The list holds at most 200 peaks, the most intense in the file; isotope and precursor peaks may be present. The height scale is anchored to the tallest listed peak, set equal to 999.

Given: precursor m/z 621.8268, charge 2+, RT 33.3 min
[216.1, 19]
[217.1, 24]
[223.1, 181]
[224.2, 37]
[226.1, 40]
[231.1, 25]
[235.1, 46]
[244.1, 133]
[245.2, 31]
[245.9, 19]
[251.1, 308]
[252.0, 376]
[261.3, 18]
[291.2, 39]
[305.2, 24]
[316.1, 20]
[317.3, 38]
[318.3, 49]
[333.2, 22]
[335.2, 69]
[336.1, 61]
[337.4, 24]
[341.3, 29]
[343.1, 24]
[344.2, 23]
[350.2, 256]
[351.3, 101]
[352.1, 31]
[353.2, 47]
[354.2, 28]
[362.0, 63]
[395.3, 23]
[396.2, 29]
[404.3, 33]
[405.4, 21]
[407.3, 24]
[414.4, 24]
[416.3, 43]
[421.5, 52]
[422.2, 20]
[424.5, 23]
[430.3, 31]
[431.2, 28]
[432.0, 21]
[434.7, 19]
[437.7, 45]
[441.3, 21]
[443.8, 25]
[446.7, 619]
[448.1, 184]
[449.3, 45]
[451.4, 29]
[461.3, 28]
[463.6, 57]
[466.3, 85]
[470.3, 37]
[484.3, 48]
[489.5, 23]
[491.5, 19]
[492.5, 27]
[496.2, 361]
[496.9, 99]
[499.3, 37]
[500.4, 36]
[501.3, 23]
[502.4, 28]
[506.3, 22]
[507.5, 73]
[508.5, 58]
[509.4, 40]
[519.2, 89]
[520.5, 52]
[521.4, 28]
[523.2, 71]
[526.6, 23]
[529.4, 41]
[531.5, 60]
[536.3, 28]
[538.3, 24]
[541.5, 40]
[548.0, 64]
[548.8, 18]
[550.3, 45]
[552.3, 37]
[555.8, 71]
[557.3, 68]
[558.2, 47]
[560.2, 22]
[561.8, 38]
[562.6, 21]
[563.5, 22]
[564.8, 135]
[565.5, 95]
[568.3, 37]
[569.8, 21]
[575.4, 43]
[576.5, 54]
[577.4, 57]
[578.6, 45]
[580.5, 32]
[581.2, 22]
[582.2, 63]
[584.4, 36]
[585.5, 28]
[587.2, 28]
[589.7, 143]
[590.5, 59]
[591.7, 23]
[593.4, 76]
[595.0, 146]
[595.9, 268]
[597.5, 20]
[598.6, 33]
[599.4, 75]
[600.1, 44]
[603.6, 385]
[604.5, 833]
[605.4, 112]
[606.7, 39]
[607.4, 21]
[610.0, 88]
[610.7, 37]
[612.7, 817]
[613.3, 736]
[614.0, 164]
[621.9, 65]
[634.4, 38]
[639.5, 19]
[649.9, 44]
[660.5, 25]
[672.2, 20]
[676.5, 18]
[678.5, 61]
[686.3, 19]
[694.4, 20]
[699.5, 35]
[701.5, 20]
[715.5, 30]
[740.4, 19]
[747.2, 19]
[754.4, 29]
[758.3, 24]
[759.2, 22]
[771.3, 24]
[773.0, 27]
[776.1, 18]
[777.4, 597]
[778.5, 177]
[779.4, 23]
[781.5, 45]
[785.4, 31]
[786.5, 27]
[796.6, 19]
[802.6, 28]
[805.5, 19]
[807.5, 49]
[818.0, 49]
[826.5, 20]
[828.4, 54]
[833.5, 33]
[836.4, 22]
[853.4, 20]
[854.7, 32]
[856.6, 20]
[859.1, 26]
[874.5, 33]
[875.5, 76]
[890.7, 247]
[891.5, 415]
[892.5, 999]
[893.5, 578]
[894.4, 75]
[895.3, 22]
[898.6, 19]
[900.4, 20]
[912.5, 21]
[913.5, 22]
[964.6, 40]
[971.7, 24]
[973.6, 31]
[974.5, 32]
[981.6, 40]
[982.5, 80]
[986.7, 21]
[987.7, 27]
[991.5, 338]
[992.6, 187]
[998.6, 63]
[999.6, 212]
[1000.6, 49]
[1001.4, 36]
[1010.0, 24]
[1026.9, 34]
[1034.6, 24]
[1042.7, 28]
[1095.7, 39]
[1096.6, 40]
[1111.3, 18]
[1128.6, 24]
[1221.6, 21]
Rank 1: NHTIPSSYVPK
Est. probability: 0.99
Modifications: none
Chemical formula: C56H87N15O17
Precursor mass error: -1.1 ppm
Matched intensity: 26%
Stretches of unproven order: P5-S7
Explained peaks: 244.1 -> y2 | 506.3 -> y4 | 777.4 -> y7 | 890.7 -> y8 | 991.5 -> y9 | 496.2 -> y9++ | 1128.6 -> y10 | 564.8 -> y10++ | 252.0 -> b2 | 353.2 -> b3 | 466.3 -> b4 | 900.4 -> b8 | 999.6 -> b9 | 1096.6 -> b10 | 235.1 -> b2-NH3 | 335.2 -> b3-H2O | 448.1 -> b4-H2O | 981.6 -> b9-H2O | 982.5 -> b9-NH3 | 612.7 -> parent-H2O++ | 778.5 -> y7 isotope | 992.6 -> y9 isotope | 1000.6 -> b9 isotope

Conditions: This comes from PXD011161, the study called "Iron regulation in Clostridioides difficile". Species of origin: Clostridioides difficile 050-P50-2011. The sample: material: cells (cytoplasmic proteome); genotype: wild type; treatment: high iron; dose: 15 µM iron; time: exponential growth phase; medium: Clostridium difficile minimal medium (CDMM). The proteins underwent trypsin digestion. Tandem mass spectra were obtained on LTQ Orbitrap Elite by means of CID fragmentation. Fragment m/z values are accurate only to about 0.5.